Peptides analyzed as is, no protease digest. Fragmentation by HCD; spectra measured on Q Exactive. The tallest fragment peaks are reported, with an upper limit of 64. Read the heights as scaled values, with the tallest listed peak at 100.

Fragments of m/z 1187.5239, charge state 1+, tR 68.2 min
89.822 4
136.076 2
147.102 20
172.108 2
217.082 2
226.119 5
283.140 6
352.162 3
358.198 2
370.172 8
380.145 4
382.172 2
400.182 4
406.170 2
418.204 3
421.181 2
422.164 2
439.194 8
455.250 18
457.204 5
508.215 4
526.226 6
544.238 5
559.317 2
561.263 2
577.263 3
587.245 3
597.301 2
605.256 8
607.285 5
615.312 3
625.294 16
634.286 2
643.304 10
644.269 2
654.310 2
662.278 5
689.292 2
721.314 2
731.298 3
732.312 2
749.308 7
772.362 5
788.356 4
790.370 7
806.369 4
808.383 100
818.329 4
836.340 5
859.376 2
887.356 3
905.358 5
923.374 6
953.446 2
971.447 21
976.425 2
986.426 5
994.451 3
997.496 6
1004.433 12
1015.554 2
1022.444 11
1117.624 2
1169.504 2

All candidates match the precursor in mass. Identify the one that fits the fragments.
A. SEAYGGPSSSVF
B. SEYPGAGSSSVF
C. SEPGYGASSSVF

Answer: B
Matched b and y ions: 7 for A, 11 for B and 8 for C.

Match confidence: confident, 99%
Labelled peaks: 136.08 (immonium Y), 217.08 (b2+), 226.12 (int. PGA), 283.14 (int. PGAG), 370.17 (int. PGAGS), 380.15 (b3+), 457.20 (int. PGAGSS), 577.26 (a6+), 587.25 (b6-H2O+), 605.26 (b6+), 634.29 (a7+), 644.27 (b7-H2O+), 654.31 (y7+), 662.28 (b7+), 721.31 (a8+), 731.30 (b8-H2O+), 749.31 (b8+), 790.37 (y9-H2O+), 808.38 (y9+), 818.33 (b9-H2O+), 836.34 (b9+), 905.36 (b10-H2O+), 923.37 (b10+), 971.45 (y10+), 994.45 (a11+), 1004.43 (b11-H2O+), 1022.44 (b11+), 1169.50 (precursor-H2O+)